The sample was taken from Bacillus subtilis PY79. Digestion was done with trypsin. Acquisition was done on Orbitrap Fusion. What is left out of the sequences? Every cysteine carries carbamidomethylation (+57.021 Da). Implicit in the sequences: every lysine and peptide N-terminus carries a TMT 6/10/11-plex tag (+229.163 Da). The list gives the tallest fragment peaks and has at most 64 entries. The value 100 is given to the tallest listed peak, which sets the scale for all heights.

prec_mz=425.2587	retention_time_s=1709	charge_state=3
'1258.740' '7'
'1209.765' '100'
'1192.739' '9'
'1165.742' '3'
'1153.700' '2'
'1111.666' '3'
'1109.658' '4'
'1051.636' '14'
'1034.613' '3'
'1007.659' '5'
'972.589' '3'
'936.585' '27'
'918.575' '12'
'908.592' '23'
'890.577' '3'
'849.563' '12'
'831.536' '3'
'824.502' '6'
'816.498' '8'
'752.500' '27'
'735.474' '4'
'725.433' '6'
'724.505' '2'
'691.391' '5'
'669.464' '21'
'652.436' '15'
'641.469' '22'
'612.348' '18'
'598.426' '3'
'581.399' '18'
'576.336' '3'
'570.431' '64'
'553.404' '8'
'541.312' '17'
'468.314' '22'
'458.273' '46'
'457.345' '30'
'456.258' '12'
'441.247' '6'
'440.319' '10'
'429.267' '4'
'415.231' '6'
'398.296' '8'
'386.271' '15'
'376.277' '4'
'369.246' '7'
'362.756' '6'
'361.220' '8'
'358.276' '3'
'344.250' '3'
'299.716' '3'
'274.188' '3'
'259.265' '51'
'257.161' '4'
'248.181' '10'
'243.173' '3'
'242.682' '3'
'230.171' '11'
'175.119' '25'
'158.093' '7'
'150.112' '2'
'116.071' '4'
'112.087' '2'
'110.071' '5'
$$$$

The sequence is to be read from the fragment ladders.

A precursor at m/z 425.2587 with charge 3+ means a neutral mass of 1272.754 Da.

y series from the C-terminal end, starting value H2O + H+ (19.018):
y1 175.119: +156.101 = R
y2 274.188: +99.069 = V
y3 361.220: +87.032 = S
y4 458.273: +97.053 = P
Final y -> MH+: 815.49 = a stretch of undetermined residues

b ladder, starting at 1.007 for a proton, read from the N-terminus:
b1 386.271: +385.264 = R with the terminal +229.16
b3 598.426: +212.155 = a gap that fits L/I + V (order open)
b4 669.464: +71.038 = A
b5 816.498: +147.034 = M(+15.99)

So far the sequence reads R{212.155}AM(+15.99)PSVR, with masses in place of the unread parts.

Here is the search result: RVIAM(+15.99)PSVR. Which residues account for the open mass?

212.155 = VI (calculated 212.152)
Peptide mass: 1272.754 Da (calculated).

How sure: 99%
Labelled peaks: y1 (175.119), y2 (274.188), y3 (361.220), y4 (458.273), b1 (386.271), b2++ (243.173), b3 (598.426), b3++ (299.716), b4 (669.464), b5 (816.498), y1-NH3 (158.093), y2-NH3 (257.161), y4-NH3 (441.247), y5-CH4SO (541.312), y6-CH4SO (612.348), y7-CH4SO (725.433), y8-CH4SO (824.502), b2-NH3 (468.314), b3-NH3 (581.399), b4-NH3 (652.436), b5-CH4SO (752.500), b7-CH4SO (936.585), a1 (358.276), a2 (457.345), a3 (570.431), a4 (641.469), imm(R-NH3) (112.087), tag ion (230.171)